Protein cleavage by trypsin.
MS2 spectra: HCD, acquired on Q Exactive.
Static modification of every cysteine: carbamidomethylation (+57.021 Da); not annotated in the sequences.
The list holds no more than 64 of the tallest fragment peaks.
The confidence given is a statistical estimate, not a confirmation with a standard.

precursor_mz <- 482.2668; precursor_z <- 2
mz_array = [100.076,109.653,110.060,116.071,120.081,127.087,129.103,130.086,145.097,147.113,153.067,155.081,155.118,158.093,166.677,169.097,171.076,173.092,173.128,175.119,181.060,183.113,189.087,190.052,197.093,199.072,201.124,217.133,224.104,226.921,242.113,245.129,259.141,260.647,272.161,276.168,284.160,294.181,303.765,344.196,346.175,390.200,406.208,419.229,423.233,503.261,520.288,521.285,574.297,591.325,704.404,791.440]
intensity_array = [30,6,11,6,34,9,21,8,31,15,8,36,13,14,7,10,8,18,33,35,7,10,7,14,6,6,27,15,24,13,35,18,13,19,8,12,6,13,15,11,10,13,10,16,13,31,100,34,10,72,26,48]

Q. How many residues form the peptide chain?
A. Residue count: 9.

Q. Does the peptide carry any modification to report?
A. The answer is no.

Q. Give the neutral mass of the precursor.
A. (m/z − 1.00728) × 2 = 962.519 Da.

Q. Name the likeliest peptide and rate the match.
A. ATSLAPFTR
Estimated probability: 99%

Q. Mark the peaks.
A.
- 120.081: imm(F)
- 145.097: a2
- 155.081: b2-H2O
- 158.093: y1-NH3
- 169.097: AP internal
- 171.076: TS-H2O internal
- 173.092: b2
- 173.128: SL-CO internal
- 175.119: y1
- 183.113: SL-H2O internal
- 189.087: TS internal
- 201.124: SL internal
- 217.133: PF-CO internal
- 242.113: b3-H2O
- 245.129: PF internal
- 259.141: y2-NH3
- 260.647: y4++
- 272.161: SLA internal
- 276.168: y2
- 344.196: y6-NH3++
- 346.175: PFT internal
- 406.208: y3-NH3
- 423.233: y3
- 503.261: y4-NH3
- 520.288: y4
- 574.297: y5-NH3
- 591.325: y5
- 704.404: y6
- 791.440: y7

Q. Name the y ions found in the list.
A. y1, y2, y3, y4, y5, y6 and y7.